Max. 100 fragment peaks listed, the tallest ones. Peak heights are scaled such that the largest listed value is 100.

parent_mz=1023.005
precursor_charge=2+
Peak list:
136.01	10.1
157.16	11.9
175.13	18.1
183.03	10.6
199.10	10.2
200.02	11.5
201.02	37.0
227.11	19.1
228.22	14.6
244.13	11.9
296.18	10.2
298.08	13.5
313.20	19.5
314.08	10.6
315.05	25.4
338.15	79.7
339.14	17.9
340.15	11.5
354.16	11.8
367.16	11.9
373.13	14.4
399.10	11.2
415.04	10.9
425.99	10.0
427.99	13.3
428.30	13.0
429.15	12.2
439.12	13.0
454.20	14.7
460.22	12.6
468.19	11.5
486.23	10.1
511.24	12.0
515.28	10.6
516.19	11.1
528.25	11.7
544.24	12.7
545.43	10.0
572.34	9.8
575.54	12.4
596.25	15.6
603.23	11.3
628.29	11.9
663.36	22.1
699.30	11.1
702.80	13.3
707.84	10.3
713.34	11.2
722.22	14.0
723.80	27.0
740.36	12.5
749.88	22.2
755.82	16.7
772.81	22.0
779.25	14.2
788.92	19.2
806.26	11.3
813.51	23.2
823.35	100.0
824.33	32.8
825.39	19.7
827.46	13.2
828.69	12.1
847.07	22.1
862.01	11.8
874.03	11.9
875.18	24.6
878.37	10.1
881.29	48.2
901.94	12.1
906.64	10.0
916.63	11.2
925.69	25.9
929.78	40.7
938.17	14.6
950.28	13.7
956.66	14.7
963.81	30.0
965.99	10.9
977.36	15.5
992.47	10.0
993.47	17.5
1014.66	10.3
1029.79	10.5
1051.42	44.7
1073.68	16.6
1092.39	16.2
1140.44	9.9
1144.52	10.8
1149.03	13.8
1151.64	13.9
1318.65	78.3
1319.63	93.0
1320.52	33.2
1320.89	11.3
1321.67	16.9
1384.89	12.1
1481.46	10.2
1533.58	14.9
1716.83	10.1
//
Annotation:
- Y immonium, 136.01
- y1-H2O, 157.16
- y1, 175.13
- b2-H2O, 183.03
- b2, 201.02
- b3-H2O, 296.18
- y2, 338.15
- b4-H2O, 367.16
- b6, 628.29
- y5, 663.36
- a7, 699.30
- y6, 823.35
- b9-NH3, 878.37
- b10-NH3, 977.36
- y8, 1051.42
- y11, 1318.65
Top hit: EALAQDVPAVIDC[Carbamidomethyl]PIDYR
Assignment confidence: near certain
Mods: carbamidomethylation on C13
Chemical formula: C89H141N23O30S
Calculated mass: 2043.9935 Da
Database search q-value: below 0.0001
Organism: Trichodesmium erythraeum
Precursor neutral mass: 2043.995 Da

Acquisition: Taxon: Trichodesmium erythraeum IMS101. Recorded for this sample: strain: IMS101. The digesting enzyme was trypsin. Which instrument? Orbitrap Fusion. Fragment m/z values are accurate only to about 0.5.